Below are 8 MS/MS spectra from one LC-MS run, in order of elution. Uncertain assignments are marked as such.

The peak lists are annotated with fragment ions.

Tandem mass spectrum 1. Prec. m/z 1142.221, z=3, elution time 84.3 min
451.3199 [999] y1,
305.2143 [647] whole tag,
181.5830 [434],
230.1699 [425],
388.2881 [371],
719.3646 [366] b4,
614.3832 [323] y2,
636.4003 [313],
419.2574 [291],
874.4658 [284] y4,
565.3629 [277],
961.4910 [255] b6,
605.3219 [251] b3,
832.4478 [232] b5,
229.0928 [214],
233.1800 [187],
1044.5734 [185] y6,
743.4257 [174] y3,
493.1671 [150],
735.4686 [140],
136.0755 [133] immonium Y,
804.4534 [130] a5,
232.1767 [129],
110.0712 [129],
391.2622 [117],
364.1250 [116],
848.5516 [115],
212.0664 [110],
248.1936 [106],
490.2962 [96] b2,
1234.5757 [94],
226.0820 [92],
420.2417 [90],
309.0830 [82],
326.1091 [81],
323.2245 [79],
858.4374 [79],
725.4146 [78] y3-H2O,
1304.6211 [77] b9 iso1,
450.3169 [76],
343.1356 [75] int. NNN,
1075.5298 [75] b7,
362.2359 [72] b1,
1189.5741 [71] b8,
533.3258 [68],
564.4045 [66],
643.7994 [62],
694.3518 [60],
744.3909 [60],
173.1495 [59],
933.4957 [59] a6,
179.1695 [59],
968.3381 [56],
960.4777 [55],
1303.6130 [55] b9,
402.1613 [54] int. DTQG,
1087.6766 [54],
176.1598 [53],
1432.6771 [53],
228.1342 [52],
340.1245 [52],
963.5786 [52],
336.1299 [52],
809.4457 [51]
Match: (+304.21)-GQDNLENNNQVNNNYDTQGIMEYK(+304.21) as its M+1 isotope (0.80) / (+304.21)-GQDNLENNN(+0.98)QVNNNYDTQGIMEYK(+304.21) (0.05)
Deamidation and a 13C precursor both add about 1 Da.

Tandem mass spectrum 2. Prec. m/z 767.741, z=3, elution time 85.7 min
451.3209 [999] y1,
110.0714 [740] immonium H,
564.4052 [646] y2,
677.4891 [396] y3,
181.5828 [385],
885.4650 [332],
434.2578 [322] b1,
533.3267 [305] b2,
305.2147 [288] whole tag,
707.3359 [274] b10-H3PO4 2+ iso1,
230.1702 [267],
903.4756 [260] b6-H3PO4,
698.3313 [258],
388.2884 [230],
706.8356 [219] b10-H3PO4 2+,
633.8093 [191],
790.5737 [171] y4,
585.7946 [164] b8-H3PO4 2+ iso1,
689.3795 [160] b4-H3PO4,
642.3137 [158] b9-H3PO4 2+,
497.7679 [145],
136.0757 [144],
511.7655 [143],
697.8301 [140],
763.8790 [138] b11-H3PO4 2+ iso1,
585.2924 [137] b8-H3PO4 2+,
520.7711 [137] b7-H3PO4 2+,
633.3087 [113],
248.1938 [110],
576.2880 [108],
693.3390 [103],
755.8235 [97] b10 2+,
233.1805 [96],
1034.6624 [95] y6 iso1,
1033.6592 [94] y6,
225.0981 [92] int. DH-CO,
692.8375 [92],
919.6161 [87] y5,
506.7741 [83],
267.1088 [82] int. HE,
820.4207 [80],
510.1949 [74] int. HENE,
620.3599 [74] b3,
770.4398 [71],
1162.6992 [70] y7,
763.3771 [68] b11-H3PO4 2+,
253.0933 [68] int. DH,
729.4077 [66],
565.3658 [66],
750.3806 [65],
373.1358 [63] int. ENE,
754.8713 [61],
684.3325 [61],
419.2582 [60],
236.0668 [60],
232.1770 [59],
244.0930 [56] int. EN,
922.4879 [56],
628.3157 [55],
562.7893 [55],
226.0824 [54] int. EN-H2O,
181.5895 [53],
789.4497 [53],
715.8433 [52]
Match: (+304.21)-EVSS(+79.97)VDHENELLLK(+304.21) as its M+1 isotope (0.95) / (+304.21)-EVS(+79.97)SVDHENELLLK(+304.21) as its M+1 isotope (0.05)
The doubt is over which residue is modified.
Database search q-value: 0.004
Order not shown by the fragments: S4-H7

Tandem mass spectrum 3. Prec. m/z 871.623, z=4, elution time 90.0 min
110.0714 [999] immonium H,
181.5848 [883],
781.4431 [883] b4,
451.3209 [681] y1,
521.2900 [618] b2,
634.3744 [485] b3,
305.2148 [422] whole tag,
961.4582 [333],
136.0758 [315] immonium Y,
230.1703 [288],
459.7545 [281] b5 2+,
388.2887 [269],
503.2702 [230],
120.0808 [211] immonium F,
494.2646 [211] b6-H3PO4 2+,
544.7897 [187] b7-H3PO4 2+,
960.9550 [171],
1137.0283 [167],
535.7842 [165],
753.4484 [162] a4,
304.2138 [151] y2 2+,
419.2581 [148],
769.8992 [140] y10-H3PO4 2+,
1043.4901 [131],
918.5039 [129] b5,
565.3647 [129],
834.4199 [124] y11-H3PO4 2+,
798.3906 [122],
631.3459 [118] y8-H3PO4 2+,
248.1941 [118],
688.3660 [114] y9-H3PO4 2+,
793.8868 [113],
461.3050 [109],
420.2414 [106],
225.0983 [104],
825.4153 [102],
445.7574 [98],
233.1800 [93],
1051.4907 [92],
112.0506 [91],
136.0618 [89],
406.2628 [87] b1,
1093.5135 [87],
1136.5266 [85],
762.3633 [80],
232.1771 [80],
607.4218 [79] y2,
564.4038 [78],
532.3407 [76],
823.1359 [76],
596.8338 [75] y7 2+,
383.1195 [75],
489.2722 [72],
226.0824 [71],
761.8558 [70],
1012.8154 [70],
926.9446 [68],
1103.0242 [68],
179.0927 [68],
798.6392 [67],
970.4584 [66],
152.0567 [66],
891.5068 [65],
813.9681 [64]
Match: (+304.21)-TDLFHS(+79.97)TYSS(+79.97)DEYNS(+79.97)EVQNDRK(+304.21) (0.35) / (+304.21)-TDLFHS(+79.97)TYS(+79.97)SDEYNS(+79.97)EVQNDRK(+304.21) (0.30) / (+304.21)-TDLFHS(+79.97)TY(+79.97)SSDEYNS(+79.97)EVQNDRK(+304.21) (0.10) / (+304.21)-TDLFHST(+79.97)YSS(+79.97)DEYNS(+79.97)EVQNDRK(+304.21) (0.05)
The doubt is over which residue is modified.

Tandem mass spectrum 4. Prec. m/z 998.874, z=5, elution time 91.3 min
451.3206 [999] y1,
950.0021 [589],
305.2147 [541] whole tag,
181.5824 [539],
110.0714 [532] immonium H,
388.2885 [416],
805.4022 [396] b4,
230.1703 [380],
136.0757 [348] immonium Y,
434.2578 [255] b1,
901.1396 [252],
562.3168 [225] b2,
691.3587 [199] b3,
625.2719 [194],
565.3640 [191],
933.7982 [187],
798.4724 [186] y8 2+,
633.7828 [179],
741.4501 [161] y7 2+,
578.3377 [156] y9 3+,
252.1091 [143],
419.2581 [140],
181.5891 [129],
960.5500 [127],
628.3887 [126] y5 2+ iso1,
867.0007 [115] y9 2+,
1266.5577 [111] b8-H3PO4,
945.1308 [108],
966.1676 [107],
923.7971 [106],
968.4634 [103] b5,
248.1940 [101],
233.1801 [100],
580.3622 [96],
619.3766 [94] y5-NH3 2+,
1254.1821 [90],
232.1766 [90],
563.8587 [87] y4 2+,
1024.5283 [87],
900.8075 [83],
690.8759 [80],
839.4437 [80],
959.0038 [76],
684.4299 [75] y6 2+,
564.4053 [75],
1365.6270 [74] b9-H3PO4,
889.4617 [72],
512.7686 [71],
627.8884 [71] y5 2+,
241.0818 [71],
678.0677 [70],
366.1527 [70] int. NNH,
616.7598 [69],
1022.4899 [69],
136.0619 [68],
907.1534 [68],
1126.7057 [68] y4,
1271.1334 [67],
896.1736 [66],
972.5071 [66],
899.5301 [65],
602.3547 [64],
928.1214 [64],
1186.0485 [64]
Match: (+304.21)-EQENYS(+79.97)NDVNTELNNHVTFEDIS(+79.97)VHNNIQENK(+304.21)K(+304.21) as its M+2 isotope (0.40) / (+304.21)-EQENYS(+79.97)NDVNT(+79.97)ELNNHVTFEDISVHNNIQENK(+304.21)K(+304.21) as its M+2 isotope (0.25) / (+304.21)-EQENYS(+79.97)NDVNTELNNHVT(+79.97)FEDISVHNNIQENK(+304.21)K(+304.21) as its M+2 isotope (0.20)
The doubt is over which residue is modified.

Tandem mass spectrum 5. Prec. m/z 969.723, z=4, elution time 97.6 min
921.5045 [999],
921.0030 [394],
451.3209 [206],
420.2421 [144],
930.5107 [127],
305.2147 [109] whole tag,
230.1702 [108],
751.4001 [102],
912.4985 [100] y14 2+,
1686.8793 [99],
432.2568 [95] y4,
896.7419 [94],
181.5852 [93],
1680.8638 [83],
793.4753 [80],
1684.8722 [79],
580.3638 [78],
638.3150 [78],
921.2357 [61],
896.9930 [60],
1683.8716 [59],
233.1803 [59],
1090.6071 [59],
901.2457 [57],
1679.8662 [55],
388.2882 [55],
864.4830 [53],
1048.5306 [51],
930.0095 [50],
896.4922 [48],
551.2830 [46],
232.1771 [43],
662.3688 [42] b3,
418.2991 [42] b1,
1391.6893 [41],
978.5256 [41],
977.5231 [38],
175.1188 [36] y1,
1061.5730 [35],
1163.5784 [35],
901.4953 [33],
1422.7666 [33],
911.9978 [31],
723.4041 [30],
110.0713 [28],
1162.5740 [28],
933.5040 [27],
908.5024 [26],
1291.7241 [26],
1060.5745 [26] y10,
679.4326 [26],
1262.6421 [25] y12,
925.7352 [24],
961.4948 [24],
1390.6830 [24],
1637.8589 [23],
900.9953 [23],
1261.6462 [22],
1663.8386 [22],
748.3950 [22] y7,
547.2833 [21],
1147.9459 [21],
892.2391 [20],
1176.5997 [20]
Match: (+304.21)-IEDK(+304.21)VS(+79.97)T(+79.97)IS(+79.97)AC(+57.02)EK(+304.21)SDVNVTTNGISR (0.75) / (+304.21)-IEDK(+304.21)VS(+79.97)TIS(+79.97)AC(+57.02)EK(+304.21)S(+79.97)DVNVTTNGISR (0.05)
The doubt is over which residue is modified.

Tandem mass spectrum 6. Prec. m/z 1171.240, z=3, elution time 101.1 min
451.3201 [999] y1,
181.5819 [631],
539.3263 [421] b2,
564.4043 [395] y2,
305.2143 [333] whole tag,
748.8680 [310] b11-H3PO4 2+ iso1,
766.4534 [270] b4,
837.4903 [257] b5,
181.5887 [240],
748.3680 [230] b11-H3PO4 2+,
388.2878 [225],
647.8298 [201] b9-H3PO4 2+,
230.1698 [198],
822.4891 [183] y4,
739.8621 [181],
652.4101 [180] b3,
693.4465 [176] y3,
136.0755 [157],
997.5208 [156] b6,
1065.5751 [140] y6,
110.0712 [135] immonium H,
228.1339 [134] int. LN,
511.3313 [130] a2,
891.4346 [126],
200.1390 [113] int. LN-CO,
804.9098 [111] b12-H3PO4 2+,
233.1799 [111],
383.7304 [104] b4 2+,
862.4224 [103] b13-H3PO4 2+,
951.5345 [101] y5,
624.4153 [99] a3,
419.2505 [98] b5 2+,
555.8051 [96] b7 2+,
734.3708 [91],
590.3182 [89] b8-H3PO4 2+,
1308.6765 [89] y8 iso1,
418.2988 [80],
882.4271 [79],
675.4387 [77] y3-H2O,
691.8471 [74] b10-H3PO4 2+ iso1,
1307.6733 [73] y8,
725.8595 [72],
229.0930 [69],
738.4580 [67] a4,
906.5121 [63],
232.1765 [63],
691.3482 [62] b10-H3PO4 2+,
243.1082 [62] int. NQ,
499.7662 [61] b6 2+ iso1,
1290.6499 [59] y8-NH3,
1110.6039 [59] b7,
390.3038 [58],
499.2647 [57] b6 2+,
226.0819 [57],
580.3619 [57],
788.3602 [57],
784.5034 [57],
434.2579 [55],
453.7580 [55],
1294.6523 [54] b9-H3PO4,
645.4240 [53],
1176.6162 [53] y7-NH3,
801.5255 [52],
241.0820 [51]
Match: (+304.21)-PHLNAC(+57.02)LS(+79.97)DSNIDGVNINQNEEELK(+304.21) (0.98)
Order not shown by the fragments: P1-H2, S8-I17, N18-Q19

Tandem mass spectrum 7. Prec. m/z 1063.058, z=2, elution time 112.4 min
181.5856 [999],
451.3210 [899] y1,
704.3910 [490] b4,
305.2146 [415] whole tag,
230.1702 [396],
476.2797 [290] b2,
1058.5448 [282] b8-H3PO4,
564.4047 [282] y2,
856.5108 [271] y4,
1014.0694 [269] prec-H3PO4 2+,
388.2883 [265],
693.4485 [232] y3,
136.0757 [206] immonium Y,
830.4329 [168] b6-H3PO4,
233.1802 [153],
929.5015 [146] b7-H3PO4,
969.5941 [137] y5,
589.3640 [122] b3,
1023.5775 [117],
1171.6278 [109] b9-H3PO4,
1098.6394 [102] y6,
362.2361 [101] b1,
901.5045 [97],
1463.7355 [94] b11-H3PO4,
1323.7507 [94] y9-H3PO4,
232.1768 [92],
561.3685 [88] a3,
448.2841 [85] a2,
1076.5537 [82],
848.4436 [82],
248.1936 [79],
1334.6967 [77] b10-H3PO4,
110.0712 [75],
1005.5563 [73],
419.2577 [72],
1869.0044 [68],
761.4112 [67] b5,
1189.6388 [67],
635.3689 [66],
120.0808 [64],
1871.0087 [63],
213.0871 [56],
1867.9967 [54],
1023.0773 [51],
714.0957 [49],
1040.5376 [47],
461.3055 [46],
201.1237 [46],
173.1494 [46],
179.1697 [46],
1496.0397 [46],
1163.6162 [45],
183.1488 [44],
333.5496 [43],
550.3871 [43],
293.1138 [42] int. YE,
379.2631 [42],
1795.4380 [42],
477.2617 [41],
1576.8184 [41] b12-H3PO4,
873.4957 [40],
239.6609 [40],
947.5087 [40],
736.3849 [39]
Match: (+304.21)-GNLN(+0.98)GS(+79.97)VEIYELK(+304.21) (0.90)
Order not shown by the fragments: S6-V7

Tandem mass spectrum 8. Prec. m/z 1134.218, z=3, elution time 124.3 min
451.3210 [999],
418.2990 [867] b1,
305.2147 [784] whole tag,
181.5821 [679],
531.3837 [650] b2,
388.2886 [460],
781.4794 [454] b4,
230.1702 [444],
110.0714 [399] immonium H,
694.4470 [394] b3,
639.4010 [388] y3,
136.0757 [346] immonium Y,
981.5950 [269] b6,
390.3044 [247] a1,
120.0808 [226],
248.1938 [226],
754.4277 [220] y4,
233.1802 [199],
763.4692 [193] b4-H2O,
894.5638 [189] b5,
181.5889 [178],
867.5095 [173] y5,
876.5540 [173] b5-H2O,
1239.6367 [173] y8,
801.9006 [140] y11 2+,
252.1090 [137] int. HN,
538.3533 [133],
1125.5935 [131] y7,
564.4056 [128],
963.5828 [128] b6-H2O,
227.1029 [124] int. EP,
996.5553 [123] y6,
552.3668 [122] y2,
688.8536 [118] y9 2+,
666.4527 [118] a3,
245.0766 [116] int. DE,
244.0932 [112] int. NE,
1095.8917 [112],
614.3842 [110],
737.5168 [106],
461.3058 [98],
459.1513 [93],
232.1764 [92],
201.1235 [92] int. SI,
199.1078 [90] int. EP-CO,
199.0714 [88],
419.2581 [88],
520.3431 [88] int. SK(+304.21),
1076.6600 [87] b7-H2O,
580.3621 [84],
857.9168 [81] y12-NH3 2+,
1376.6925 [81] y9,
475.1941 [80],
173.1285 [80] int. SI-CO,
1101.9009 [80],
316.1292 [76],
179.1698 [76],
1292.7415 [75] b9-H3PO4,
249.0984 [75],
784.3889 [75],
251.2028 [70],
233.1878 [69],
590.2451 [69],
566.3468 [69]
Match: (+304.21)-LLYSISLES(+79.97)YDEPEHNEELDSK(+304.21)T as its M+1 isotope (0.85) / (+304.21)-LLYSIS(+79.97)LESYDEPEHNEELDSK(+304.21)T as its M+1 isotope (0.05) / (+304.21)-LLYSISLESY(+79.97)DEPEHNEELDSK(+304.21)T as its M+1 isotope (0.05)
The doubt is over which residue is modified.
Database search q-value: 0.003
Order not shown by the fragments: L7-E12, P13-E14, K22-T23

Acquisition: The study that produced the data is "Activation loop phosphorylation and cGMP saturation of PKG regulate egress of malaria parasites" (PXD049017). In terms of species, the sample is from Plasmodium falciparum 3D7. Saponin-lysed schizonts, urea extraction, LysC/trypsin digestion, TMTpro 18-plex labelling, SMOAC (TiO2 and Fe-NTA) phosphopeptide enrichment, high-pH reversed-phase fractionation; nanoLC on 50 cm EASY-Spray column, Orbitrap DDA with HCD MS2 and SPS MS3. Conditions of this sample: strain: 3D7; material: schizonts; treatment: compound 2 for 2 h then washout for 15 min; extract: phosphopeptides (SMOAC TiO2 and Fe-NTA), high pH reversed-phase fraction; tmt mix: PKG-GFP control, pkg T695A and pkg T695E lines (rapamycin treated), 3 biological x 2 technical replicates; fraction: 4. Digestion protease: trypsin. Spectra were recorded on Orbitrap Eclipse using HCD fragmentation.